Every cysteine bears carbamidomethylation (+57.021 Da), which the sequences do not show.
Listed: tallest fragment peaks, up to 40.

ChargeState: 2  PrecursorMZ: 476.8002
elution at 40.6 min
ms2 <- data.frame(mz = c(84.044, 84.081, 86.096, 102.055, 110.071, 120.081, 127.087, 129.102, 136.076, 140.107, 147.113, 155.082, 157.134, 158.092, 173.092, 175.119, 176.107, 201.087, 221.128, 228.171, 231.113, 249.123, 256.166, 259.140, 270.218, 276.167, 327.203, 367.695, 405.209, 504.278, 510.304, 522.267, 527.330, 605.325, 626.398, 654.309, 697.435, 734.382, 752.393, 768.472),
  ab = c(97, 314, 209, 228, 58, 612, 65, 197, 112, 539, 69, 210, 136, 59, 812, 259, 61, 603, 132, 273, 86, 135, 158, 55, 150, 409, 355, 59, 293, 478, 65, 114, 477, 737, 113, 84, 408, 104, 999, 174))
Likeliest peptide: K(prop)AAVPAK(prop)R
Confidence: 0.90
Modified residues: propionylation on K1 and propionylation on K7
Elemental formula: C43H77N13O11
Precursor error: -0.7 ppm
Share of listed intensity explained: 24%
Backbone bonds with an ion: 5 of 7
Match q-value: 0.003
Species: Homo sapiens
Measured neutral mass: 951.586 Da
Annotated peaks:
y4 527.330
y6 697.435
b3 327.203
a2 228.171
y1 175.119
y7 768.472
b2 256.166
a1 157.134
y5 626.398
y4-NH3 510.304
y1-NH3 158.092

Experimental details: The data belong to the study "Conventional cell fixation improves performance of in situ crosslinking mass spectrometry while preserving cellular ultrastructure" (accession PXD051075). The study's record names Escherichia coli and Homo sapiens. Experimental condition: strain: A549; material: cells; treatment: 4% formaldehyde fixation; dose: 1 mM labeling reagent; time: 30 min labeling; medium: Ham's F-12K with 10% FBS. Proteins were digested with trypsin. These are HCD spectra acquired on Orbitrap Eclipse.